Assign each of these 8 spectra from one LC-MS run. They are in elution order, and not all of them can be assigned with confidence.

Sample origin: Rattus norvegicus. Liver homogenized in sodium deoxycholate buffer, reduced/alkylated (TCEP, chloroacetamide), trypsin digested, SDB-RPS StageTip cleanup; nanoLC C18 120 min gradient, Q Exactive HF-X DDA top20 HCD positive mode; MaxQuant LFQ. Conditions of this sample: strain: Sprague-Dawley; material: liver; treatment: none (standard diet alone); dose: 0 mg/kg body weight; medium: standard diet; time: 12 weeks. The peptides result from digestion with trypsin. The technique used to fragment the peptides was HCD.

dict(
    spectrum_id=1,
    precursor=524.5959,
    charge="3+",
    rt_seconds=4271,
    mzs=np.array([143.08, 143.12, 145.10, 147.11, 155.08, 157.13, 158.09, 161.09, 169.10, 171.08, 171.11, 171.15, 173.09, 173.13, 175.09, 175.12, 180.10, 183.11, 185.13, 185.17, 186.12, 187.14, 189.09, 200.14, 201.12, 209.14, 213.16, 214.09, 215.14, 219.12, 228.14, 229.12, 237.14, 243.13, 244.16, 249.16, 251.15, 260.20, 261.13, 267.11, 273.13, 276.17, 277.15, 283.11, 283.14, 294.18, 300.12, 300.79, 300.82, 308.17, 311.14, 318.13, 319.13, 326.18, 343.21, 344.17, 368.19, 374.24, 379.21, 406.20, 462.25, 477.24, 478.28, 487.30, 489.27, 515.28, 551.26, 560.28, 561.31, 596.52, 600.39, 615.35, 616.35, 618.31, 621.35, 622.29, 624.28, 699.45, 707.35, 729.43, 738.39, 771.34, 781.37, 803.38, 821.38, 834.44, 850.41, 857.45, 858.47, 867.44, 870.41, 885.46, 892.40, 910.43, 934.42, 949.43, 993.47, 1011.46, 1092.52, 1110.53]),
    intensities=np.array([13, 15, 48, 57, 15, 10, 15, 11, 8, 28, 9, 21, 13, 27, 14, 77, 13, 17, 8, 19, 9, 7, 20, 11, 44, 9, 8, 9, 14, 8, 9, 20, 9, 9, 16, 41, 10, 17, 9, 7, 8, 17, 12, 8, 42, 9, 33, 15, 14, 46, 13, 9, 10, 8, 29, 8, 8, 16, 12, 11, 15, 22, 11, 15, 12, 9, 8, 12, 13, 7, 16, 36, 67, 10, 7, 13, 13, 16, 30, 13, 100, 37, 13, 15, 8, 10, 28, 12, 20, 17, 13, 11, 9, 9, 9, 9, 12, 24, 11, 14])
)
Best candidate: T(-18.01)AGLHVTEYEDNLK [very weak]
Peak labels:
147.11	y1
260.20	y2
374.24	y3
489.27	y4
618.31	y5
781.37	y6
910.43	y7
1011.46	y8
1110.53	y9
155.08	b2
462.25	b5
561.31	b6
892.40	y7-H2O
993.47	y8-H2O
1092.52	y9-H2O

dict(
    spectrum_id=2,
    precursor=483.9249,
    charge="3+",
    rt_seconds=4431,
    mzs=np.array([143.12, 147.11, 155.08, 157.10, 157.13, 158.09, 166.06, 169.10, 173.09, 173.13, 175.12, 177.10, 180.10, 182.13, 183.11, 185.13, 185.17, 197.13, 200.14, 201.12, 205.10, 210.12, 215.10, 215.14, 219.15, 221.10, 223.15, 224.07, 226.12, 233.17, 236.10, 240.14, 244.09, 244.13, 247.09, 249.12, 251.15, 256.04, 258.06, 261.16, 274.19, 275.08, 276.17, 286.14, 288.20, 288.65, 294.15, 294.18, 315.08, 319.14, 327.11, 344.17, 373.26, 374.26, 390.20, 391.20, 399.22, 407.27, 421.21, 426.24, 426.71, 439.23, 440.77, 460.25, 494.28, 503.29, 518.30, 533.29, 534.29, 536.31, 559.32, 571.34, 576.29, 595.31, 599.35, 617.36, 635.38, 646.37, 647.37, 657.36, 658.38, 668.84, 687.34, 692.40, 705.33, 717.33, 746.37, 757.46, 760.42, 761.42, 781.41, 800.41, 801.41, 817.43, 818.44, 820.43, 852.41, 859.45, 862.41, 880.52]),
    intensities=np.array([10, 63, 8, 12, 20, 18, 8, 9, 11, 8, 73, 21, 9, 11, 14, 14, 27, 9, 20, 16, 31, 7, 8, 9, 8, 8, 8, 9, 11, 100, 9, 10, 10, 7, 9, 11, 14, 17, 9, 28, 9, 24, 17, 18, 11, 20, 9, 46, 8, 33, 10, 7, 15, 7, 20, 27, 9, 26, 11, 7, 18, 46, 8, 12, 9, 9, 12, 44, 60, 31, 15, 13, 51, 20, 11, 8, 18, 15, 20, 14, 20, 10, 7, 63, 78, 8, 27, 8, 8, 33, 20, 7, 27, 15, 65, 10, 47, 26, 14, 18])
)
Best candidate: LFSDKLNEINEK [very strong]
Formula: C64H104N16O22; Precursor mass error: +1.2 ppm; Bonds covered: 9 of 11; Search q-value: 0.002
Peak labels:
147.11	y1
390.20	y3
503.29	y4
746.37	y6
859.45	y7
494.28	y8²⁺
595.31	y10²⁺
668.84	y11²⁺
261.16	b2
818.44	b7
801.41	b7-NH3
233.17	a2

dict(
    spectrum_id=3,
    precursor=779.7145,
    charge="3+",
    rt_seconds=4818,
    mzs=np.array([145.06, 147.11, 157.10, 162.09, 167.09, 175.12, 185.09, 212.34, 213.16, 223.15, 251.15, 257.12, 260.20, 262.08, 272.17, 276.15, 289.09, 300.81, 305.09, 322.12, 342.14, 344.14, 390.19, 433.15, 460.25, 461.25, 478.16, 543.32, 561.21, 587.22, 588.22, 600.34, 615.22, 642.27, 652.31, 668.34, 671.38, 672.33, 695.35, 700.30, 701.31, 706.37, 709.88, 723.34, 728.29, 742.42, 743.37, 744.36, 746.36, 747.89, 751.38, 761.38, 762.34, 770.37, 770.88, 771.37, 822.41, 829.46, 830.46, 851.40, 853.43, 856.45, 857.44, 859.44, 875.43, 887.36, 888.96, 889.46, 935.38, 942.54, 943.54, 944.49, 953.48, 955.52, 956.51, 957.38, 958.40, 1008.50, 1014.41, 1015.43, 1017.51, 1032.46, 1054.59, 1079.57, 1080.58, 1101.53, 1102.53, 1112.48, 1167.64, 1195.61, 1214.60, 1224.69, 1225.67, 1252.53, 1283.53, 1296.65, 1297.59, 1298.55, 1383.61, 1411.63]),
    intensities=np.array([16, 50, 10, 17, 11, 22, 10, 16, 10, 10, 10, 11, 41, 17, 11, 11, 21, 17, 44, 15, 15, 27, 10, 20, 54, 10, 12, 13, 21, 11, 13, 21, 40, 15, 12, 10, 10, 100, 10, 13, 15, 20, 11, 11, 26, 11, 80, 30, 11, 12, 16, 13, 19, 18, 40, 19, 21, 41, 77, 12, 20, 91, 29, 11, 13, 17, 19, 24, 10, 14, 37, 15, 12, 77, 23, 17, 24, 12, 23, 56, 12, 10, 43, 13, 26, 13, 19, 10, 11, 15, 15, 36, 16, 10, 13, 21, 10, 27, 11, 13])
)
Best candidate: SGC(+57.02)QQAASEH(+57.02)GLVVIAPDTSPR [moderate]
Peak labels:
175.12	y1
272.17	y2
460.25	y4
672.33	y6
743.37	y7
856.45	y8
955.52	y9
1054.59	y10
1224.69	y12
709.88	y13²⁺
853.43	y16²⁺
888.96	y17²⁺
145.06	b2
305.09	b3
433.15	b4
561.21	b5
1283.53	b12
642.27	b12²⁺
944.49	y18-NH3²⁺
1008.50	y19-NH3²⁺
615.22	b6-NH3
889.46	y17²⁺ 13C

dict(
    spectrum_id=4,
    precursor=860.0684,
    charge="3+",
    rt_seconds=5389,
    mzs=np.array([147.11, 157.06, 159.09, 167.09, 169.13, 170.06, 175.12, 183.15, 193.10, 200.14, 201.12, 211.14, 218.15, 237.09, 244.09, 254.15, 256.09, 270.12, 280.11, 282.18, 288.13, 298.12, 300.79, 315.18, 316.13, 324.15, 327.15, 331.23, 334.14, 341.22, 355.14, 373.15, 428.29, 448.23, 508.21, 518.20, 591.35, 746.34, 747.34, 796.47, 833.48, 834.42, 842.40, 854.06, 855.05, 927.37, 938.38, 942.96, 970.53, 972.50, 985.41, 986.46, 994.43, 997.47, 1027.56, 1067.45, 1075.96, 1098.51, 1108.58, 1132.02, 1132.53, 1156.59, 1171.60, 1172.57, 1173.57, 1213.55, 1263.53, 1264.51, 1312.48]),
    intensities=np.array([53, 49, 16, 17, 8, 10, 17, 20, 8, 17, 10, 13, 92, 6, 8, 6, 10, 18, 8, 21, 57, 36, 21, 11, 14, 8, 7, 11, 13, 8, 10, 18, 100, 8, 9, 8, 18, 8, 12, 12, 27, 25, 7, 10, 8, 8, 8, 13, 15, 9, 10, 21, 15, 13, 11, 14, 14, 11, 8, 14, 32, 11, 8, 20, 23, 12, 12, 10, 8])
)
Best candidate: EWGYASHNGPEH(+57.02)WHELYPIAK [weak] or EWGYASH(+57.02)NGPEHWHELYPIAK [very weak]
Peak labels (top candidate):
147.11	y1
218.15	y2
331.23	y3
428.29	y4
591.35	y5
833.48	y7
970.53	y8
942.96	y15²⁺
316.13	b2
373.15	b3
994.43	b16²⁺
1075.96	b17²⁺
200.14	y2-H2O
201.12	y2-NH3
298.12	b2-H2O
355.14	b3-H2O
518.20	b4-H2O
927.37	b8-H2O
985.41	b16-H2O²⁺
1067.45	b17-NH3²⁺
288.13	a2
854.06	precursor-H2O³⁺
183.15	PI-CO internal
211.14	PI internal
282.18	PIA internal
324.15	WH internal
159.09	W immonium

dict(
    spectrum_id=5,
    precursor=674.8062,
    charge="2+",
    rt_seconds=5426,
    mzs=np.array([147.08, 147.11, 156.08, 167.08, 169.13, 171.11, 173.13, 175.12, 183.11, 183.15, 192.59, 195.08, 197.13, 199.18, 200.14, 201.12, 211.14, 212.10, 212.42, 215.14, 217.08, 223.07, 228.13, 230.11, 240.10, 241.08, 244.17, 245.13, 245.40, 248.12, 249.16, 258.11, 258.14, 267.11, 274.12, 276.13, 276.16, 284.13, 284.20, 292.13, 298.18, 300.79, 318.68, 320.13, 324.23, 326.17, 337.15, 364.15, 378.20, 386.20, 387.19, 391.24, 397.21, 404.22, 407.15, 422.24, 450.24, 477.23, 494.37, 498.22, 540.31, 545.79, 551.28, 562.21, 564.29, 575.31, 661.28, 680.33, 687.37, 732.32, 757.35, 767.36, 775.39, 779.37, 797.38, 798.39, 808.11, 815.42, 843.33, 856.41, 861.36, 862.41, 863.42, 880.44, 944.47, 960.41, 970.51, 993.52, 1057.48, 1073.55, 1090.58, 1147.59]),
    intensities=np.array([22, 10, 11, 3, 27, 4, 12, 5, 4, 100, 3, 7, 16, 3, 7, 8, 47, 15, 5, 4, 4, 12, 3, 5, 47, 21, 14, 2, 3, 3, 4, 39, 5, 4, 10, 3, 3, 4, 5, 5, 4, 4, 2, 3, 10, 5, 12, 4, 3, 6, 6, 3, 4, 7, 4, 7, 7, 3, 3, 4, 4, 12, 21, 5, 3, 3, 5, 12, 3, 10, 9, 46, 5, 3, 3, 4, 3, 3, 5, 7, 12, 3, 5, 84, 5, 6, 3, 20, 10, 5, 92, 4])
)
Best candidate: GSFPVEAVMM(+15.99)QH [weak] or GSFPVEAVM(+15.99)MQH [weak]
Peak labels (top candidate):
156.08	y1
284.13	y2
562.21	y4
661.28	y5
732.32	y6
861.36	y7
960.41	y8
1057.48	y9
292.13	b3
267.11	y2-NH3
274.12	b3-H2O

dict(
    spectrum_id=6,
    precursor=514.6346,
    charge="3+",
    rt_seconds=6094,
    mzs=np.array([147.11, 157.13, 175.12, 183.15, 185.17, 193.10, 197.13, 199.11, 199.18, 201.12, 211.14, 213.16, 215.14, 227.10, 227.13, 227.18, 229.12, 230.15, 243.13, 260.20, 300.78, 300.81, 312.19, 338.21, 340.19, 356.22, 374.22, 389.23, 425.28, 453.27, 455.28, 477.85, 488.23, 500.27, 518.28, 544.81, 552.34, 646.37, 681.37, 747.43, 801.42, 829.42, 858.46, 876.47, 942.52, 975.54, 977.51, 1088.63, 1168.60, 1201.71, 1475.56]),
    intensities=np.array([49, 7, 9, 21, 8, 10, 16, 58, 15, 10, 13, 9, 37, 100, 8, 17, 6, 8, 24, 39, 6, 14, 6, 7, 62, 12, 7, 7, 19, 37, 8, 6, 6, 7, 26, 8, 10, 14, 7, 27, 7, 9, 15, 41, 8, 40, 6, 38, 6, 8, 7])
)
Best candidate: LPEILVETKEELK isolated at M+1 [very strong]
Formula: C70H121N15O23; Bonds covered: 11 of 12; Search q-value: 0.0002
Peak labels:
147.11	y1
260.20	y2
389.23	y3
518.28	y4
646.37	y5
747.43	y6
374.22	y6²⁺
876.47	y7
975.54	y8
1088.63	y9
544.81	y9²⁺
1201.71	y10
211.14	b2
340.19	b3
453.27	b4
500.27	y4-H2O
858.46	y7-H2O
183.15	a2
312.19	a3
425.28	a4
185.17	LV-CO internal
199.11	PE-CO internal
199.18	IL-CO internal
201.12	VE-CO internal
213.16	LV internal
215.14	EI-CO internal
227.10	PE internal
227.18	IL internal
229.12	VE internal
230.15	TK internal
243.13	EI internal
338.21	EIL-H2O internal
356.22	EIL internal
455.28	EILV internal
488.23	ETKE internal
552.34	PEILV internal

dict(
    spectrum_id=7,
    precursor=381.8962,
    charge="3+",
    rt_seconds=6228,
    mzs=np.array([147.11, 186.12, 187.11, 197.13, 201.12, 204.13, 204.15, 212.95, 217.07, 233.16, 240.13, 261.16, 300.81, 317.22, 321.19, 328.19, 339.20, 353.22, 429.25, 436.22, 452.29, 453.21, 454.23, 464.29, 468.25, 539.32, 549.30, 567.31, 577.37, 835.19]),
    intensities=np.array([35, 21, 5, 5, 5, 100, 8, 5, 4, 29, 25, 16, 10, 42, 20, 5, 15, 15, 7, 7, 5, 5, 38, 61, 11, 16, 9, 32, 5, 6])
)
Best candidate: (-18.01)-EKVDLLFLGK [moderate]
Peak labels:
147.11	y1
204.13	y2
317.22	y3
464.29	y4
577.37	y5
240.13	b2
339.20	b3
454.23	b4
567.31	b5
186.12	y2-H2O
187.11	y2-NH3
321.19	b3-H2O
436.22	b4-H2O
549.30	b5-H2O
539.32	a5
233.16	LF-CO internal
261.16	LF internal
328.19	VDL internal

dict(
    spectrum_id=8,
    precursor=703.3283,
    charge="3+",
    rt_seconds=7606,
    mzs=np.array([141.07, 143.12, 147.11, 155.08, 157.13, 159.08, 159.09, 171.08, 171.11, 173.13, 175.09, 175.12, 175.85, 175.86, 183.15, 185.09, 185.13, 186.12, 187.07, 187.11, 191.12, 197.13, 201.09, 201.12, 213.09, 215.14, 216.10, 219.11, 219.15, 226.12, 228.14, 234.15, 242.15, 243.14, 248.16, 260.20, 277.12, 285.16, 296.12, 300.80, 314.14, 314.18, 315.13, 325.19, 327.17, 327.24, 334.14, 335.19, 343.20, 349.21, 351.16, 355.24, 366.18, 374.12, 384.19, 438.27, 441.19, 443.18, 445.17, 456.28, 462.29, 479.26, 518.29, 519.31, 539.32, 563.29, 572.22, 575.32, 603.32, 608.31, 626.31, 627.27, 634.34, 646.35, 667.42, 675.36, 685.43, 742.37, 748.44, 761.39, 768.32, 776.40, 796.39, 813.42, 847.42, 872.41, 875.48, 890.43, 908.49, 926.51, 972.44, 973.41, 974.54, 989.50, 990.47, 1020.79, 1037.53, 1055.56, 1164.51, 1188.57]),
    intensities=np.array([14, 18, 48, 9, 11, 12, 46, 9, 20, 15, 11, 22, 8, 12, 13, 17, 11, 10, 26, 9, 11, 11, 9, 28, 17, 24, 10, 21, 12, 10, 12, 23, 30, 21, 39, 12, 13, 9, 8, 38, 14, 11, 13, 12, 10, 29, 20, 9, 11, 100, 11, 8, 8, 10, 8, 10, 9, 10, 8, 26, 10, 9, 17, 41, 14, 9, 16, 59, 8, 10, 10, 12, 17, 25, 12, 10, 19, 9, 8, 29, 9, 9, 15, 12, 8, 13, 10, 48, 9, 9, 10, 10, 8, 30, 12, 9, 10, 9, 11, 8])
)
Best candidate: GPQTIEC(+57.02)WFVEDAGGGGLSK [very strong]
Formula: C92H138N24O31S; Precursor mass error: -2.4 ppm; Bonds covered: 12 of 19; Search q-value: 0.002
Peak labels:
147.11	y1
234.15	y2
518.29	y6
575.32	y7
646.35	y8
761.39	y9
890.43	y10
989.50	y11
155.08	b2
384.19	b4
626.31	b6
972.44	b8
872.41	y10-H2O
366.18	b4-H2O
479.26	b5-H2O
608.31	b6-H2O
768.32	b7-H2O
228.14	GGL internal
285.16	GGGL internal
325.19	QTI-H2O internal
327.17	PQT internal
343.20	QTI internal
159.09	W immonium